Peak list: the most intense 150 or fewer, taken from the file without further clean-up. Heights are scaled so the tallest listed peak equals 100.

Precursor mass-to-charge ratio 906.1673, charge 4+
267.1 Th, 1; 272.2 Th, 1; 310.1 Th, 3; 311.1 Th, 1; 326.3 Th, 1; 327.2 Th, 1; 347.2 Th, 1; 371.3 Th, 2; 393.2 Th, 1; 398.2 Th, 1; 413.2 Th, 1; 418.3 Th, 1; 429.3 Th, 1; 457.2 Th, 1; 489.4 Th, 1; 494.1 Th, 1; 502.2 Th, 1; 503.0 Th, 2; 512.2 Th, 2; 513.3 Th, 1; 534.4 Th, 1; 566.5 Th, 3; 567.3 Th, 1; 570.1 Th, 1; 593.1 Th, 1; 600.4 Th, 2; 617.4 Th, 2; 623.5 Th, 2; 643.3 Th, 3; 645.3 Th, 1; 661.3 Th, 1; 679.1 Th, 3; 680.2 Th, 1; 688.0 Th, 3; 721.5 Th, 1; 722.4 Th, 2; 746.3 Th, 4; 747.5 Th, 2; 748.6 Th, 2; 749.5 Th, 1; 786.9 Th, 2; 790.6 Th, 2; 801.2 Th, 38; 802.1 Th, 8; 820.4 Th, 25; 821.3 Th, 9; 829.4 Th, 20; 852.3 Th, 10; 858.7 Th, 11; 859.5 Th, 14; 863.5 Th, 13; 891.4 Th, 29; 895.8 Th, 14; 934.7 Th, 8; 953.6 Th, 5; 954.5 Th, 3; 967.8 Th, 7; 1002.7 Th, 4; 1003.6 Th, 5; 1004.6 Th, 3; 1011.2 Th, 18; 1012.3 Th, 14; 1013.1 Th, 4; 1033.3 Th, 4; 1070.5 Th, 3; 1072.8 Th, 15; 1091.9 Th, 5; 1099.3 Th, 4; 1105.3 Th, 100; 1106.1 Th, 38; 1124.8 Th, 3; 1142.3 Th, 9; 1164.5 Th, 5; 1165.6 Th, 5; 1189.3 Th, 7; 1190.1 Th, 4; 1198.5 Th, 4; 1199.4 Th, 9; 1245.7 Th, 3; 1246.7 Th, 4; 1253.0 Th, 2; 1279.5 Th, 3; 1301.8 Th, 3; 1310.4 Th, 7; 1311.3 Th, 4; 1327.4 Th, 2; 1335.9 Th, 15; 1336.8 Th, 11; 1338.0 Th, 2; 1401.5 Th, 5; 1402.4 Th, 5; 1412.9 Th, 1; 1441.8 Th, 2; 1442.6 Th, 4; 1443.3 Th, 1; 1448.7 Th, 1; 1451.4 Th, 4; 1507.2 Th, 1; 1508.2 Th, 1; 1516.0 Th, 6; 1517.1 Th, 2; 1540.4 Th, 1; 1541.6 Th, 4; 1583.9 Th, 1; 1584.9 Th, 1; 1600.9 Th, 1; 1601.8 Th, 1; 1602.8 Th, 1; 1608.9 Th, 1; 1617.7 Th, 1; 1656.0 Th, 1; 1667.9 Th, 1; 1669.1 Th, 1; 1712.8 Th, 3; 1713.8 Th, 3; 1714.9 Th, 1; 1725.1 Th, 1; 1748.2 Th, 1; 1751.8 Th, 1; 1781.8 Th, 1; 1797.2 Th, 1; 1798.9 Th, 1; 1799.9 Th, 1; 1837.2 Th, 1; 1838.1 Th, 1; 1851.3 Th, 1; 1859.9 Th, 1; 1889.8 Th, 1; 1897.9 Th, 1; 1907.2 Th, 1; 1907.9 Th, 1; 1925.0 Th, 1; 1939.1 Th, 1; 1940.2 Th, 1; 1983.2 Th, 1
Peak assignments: y7+ = 746.3 | y9+ +KE = 1003.6 | y11++ +IE = 623.5 | y12++ +E = 688.0 | y14++ +PE = 801.2 | y18++ = 1091.9 | y20+++ +LY = 820.4 | y22++ +PD = 1335.9 | y23++ +M = 1401.5 | y23+++ = 934.7 | y26+++ +WEV = 1072.8 | y27+++ +P = 1105.3 | b2+ +[Carbamyl]-EH = 310.1 | b9+ = 1164.5 | b15++ = 1011.2 | b17++ +PE = 1124.8 | b18++ +E = 1189.3 | b20++ +IE = 1310.4 | y15++ or y21+++ = 858.7 | y7+ M+1 = 747.5 | y9+ M+1 = 1004.6 | b9+ M+1 = 1165.6
Match: [Carbamyl]-EHPWEVMPDLYFYRDPEEIEKEEQAAAEK - likely

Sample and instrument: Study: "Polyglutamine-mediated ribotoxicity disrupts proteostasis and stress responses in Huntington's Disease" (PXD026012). Organisms in this study: Homo sapiens and Mus musculus. Conditions of this sample: method: CID, ion trap MS/MS peak list (MaxQuant). Enzyme: trypsin. Fragment tolerance: 0.5 m/z.